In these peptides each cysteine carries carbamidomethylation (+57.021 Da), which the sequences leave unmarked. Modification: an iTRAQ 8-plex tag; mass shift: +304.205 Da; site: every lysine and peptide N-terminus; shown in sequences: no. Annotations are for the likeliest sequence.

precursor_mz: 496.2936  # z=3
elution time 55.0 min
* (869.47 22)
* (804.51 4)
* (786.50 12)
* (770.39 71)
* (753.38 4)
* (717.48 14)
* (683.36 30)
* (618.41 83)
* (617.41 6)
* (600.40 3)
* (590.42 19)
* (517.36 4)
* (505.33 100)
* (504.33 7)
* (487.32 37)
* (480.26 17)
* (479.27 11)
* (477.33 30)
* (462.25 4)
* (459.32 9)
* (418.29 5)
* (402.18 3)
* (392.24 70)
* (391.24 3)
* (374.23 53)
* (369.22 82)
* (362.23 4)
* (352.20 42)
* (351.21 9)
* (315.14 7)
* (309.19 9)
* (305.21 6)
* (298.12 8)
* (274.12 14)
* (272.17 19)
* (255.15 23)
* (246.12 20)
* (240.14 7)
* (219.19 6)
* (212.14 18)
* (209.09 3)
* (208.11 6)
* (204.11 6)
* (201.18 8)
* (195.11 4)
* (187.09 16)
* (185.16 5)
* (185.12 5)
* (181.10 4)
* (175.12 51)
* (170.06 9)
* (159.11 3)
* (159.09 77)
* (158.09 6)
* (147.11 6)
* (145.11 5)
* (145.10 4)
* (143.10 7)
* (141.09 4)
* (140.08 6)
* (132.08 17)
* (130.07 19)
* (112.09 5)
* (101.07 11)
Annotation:
175.12  y1
272.17  y2
369.22  y3
185.12  y3 2+
683.36  y5
770.39  y6
869.47  y7
392.24  b1
505.33  b2
618.41  b3
717.48  b4
804.51  b5
158.09  y1-NH3
255.15  y2-NH3
351.21  y3-H2O
352.20  y3-NH3
479.27  y4-H2O
480.26  y4-NH3
487.32  b2-H2O
600.40  b3-H2O
786.50  b5-H2O
477.33  a2
590.42  a3
195.11  int(PP)
246.12  int(SW-CO)
274.12  int(SW)
315.14  int(WQ)
402.18  int(SWQ)
101.07  imm. Q
112.09  imm. R-NH3
159.09  imm. W
Proposed sequence: SLLVSWQPPR (almost certain, 99%)
Mods: only the fixed ones; Elemental formula: C62[13C]7H111N18[15N]O17; Calculated mass: 1485.8611 Da; Matched intensity: 76%; Cleavages seen: 8 of 9; Source protein: Fibronectin (FN1, P02751); Protein positions: 2009-2018; Neutral mass: 1485.859 Da; Order not shown by the fragments: W6-Q7

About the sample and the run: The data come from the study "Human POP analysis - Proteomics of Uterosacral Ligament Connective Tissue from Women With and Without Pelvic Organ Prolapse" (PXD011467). The sample was obtained from Homo sapiens. The sample: material: uterosacral ligament connective tissue. The sample was digested using trypsin. Spectra were acquired on Q Exactive.